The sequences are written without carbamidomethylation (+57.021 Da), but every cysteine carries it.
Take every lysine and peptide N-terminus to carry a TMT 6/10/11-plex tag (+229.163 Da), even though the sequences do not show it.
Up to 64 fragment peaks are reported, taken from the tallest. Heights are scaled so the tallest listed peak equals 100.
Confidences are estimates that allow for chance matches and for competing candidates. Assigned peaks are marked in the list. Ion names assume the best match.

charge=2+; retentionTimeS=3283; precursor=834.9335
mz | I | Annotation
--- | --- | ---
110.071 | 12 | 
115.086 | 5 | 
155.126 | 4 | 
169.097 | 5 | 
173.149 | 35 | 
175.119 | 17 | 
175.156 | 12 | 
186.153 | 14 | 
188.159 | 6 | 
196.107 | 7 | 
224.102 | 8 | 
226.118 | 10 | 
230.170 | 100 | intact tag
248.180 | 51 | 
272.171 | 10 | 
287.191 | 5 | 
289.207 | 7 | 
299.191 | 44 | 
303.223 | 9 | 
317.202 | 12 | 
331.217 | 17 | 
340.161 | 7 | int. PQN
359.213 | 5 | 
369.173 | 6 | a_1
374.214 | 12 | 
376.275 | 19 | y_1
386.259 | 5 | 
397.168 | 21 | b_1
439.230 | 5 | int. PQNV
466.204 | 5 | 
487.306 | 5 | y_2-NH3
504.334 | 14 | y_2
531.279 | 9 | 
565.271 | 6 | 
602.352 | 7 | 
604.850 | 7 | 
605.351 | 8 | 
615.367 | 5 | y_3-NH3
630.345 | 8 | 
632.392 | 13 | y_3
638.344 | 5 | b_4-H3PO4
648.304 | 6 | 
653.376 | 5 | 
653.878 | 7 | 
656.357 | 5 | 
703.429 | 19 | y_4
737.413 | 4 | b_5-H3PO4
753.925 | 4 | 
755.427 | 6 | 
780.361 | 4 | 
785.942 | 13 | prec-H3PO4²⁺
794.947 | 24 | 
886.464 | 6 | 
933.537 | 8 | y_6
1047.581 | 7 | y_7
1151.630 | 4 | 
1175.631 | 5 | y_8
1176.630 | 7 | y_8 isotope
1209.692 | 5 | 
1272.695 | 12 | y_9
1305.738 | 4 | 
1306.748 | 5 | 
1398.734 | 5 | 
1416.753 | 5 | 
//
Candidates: {"S(ph)PQNVMAQQK": "99%"}
Formula: C62[13C]8H120N17[15N]2O23PS
Calculated mass: 1667.8472 Da
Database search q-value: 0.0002
Organism: Homo sapiens
Neutral mass: 1667.852 Da
Order not shown by the fragments: V5-M6

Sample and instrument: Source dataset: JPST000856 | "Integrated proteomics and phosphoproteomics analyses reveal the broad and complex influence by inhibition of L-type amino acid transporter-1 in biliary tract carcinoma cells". The biological material was derived from Homo sapiens. Four biliary tract cancer cell lines were treated with the LAT1-specific inhibitor JPH203 to examine changes in protein expression and phosphorylation signalling. Treated and control samples of each cell line were labelled with tandem mass tags and analysed as whole proteome and as IMAC-enriched phosphoproteome, each labelled set split into several fractions. Proteolysis: trypsin. Instrument for these spectra: Q Exactive.